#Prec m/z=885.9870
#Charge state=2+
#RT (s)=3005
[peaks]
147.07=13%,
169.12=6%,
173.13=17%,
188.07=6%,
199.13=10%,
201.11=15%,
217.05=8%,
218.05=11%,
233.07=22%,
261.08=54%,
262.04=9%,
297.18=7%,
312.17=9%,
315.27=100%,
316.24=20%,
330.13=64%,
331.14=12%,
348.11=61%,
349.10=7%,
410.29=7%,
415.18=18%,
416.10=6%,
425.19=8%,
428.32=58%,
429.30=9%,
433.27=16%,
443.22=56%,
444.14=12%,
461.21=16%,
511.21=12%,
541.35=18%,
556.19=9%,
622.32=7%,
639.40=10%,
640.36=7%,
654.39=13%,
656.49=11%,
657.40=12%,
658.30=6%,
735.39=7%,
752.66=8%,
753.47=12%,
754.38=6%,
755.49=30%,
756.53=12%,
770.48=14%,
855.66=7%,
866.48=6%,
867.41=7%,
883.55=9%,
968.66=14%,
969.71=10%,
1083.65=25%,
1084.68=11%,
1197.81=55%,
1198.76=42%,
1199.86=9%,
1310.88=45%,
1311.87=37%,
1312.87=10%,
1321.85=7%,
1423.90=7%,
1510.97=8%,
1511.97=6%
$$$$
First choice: MESIINDNVTLILPAK
Assignment confidence: 0.99
Elemental formula: C78H135N19O25S
Monoisotopic mass: 1769.9597 Da
Mass error: -0.2 ppm
Share of listed intensity explained: 74%
Backbone bonds with an ion: 13 of 15
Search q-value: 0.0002
Stretches of unproven order: M1-E2, N8-V9
Explained peaks:
ion	m/z
y1	147.07
y2-NH3	201.11
y2	218.05
a2	233.07
b2	261.08
y3-H2O	297.18
y3	315.27
b3-H2O	330.13
b3	348.11
y4-H2O	410.29
y4	428.32
y4+i	429.30
a4	433.27
b4-H2O	443.22
b4-H2O+i	444.14
b4	461.21
y5	541.35
b5-H2O	556.19
y6	654.39
y7	755.49
y7+i	756.53
y9	968.66
y9+i	969.71
y10	1083.65
y10+i	1084.68
y11	1197.81
y11+i	1198.76
y12	1310.88
y12+i	1311.87
y13	1423.90
y14	1510.97
y14+i	1511.97

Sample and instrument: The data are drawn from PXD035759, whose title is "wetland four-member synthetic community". A four-species synthetic wetland community (cellulolytic fermenter, sulfate reducer, hydrogenotrophic and acetoclastic methanogens) was grown on cellulose for 7 days, with or without daily sulfate addition, to study cross-feeding and the response to sulfate intrusion. Experimental condition: organism: Ruminiclostridium cellulolyticum + Desulfovibrio vulgaris + Methanospirillum hungatei + Methanosaeta concilii; strain: H10 + Hildenborough + JF-1 + GP6; material: cells (quad-culture cell pellet); medium: modified VM medium with 10 g/L cellulose. Digestion: trypsin. Spectra were recorded on LTQ Orbitrap Elite using HCD fragmentation. Fragment m/z values are accurate only to about 0.5.